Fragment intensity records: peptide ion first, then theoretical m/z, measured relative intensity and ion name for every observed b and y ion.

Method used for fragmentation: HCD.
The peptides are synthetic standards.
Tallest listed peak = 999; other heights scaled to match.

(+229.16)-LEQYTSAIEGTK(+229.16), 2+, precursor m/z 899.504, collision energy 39
343.254 609 b1
376.276 829 y1
472.297 999 b2
477.323 220 y2
534.345 889 y3
600.355 849 b3
663.387 599 y4
763.419 360 b4
776.472 340 y5
847.509 210 y6
864.466 310 b5
934.541 360 y7
951.498 370 b6
1022.536 569 b7
1035.588 300 y8
1135.620 280 b8
1198.652 150 y9
1264.662 250 b9
1326.710 130 y10
1455.753 150 y11

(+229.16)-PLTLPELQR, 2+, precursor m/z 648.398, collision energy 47
175.119 999 y1
303.178 110 y2
327.223 50 b1
416.262 340 y3
440.307 350 b2
541.355 669 b3
545.304 30 y4
642.357 250 y5
654.439 350 b4
751.492 10 b5
755.441 80 y6
856.489 70 y7
880.534 120 b6
969.573 40 y8

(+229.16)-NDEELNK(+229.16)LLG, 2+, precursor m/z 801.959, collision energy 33
344.213 130 b1
387.258 20 y5++
459.240 400 b2
588.283 110 b3
651.359 569 b7++
659.465 80 y4
707.901 979 b8++
717.325 180 b4
764.443 999 b9++
773.508 110 y5
830.409 130 b5
886.592 110 y6
944.452 90 b6
1015.635 80 y7
1144.677 160 y8
1259.704 90 y9

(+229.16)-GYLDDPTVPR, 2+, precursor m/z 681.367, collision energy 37
175.119 50 y1
272.172 120 y2
287.192 60 b1
371.240 20 y3
450.255 90 b2
472.288 10 y4
563.339 50 b3
569.341 999 y5
678.366 200 b4
684.367 60 y6
793.393 579 b5
991.493 40 b7
1090.562 10 b8

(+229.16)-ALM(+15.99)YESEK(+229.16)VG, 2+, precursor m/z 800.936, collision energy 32
301.207 999 b1
414.291 869 b2
532.366 539 y3
561.327 280 b3
661.408 210 y4
713.886 819 b8++
724.390 130 b4
748.440 699 y5
763.420 819 b9++
853.433 230 b5
877.483 360 y6
940.465 60 b6
1040.546 440 y7
1069.507 140 b7
1187.582 170 y8
1300.666 140 y9

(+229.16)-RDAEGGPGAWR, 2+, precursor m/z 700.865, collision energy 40
175.119 539 y1
361.198 30 y2
386.271 90 b1
408.214 20 b6++
432.235 10 y3
456.740 30 b7++
485.251 120 b8++
501.298 80 b2
520.770 90 b9++
572.335 20 b3
586.310 90 y5
613.809 60 b10++
643.331 30 y6
700.353 290 y7
701.378 999 b4
758.399 20 b5
815.421 40 b6
829.395 20 y8
900.432 130 y9
969.495 30 b8
1015.459 80 y10
1040.532 50 b9

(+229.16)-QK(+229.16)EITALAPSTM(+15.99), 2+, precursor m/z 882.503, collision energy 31
166.053 190 y1
267.101 340 y2
354.133 80 y3
358.229 30 b1
451.186 999 y4
522.223 190 y5
565.353 460 b6++
621.895 689 b7++
657.413 949 b8++
705.940 30 b9++
715.487 30 b2
749.456 70 b10++
844.529 70 b3
957.613 90 b4
1058.661 60 b5
1129.698 170 b6
1242.782 290 b7
1313.819 410 b8

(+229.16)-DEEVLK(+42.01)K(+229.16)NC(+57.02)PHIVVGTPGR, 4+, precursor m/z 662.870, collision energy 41
165.100 10 y3++
175.119 360 y1
232.140 30 y2
329.193 290 y3
345.197 220 b1
430.241 70 y4
448.271 50 b7+++
468.275 40 y9++
474.240 200 b2
486.285 30 b8+++
487.262 430 y5
493.274 30 b6++
539.629 210 b9+++
586.331 679 y6
603.282 799 b3
617.666 200 b11+++
655.361 20 b12+++
671.903 500 b7++
685.399 999 y7
688.383 40 b13+++
702.351 729 b4
728.924 549 b8++
798.483 420 y8
808.940 460 b9++
815.435 290 b5
832.467 380 y13++
917.520 60 y14++
925.995 40 b11++
935.542 90 y9
985.540 100 b6
1032.595 70 y10
1306.668 20 y12

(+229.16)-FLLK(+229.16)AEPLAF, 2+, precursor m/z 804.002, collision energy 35
166.086 20 y1
237.123 30 y2
377.239 150 b1
447.260 80 y4
490.323 140 b2
516.354 170 b5++
580.876 999 b6++
603.407 100 b3
629.402 420 b7++
685.944 539 b8++
721.463 290 b9++
960.665 50 b4
1004.598 90 y7
1031.702 50 b5
1117.682 30 y8
1160.744 110 b6
1230.766 30 y9

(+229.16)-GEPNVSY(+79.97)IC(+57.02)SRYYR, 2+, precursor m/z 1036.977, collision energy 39
175.119 150 y1
287.192 270 b1
338.182 70 y2
416.234 999 b2
501.246 150 y3
513.287 40 b3
627.330 210 b4
723.815 20 y10++
726.398 140 b5
744.379 30 y5
786.858 30 b11++
813.430 100 b6
829.363 130 y12++
904.409 50 y6
949.921 40 b13++
1017.493 20 y7
1056.460 30 b7
1169.544 30 b8

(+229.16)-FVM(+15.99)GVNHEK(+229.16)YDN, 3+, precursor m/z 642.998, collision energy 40
133.061 42 y1
248.088 21 y2
377.239 791 b1
411.151 21 y3
476.307 999 b2
515.771 83 b7++
517.759 281 y6++
574.780 73 y7++
580.292 62 b8++
623.342 281 b3
652.825 42 y9++
680.364 520 b4
768.409 531 y4
779.432 187 b5
893.475 198 b6
897.452 364 y5
1034.510 104 y6
1148.553 73 y7

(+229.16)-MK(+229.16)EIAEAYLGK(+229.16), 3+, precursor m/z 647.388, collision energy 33
359.738 30 b2++
361.211 20 b1
376.276 140 y1
424.259 400 b3++
433.297 709 y2
480.801 340 b4++
516.320 370 b5++
546.381 539 y3
580.841 959 b6++
611.848 40 y9++
616.360 999 b7++
697.891 609 b8++
709.445 340 y4
718.469 20 b2
754.433 230 b9++
780.482 250 y5
782.944 60 b10++
790.477 70 y10++
847.511 20 b3
909.524 120 y6
980.561 180 y7
1031.632 50 b5
1093.646 20 y8
1160.675 60 b6
1231.712 50 b7
1394.775 20 b8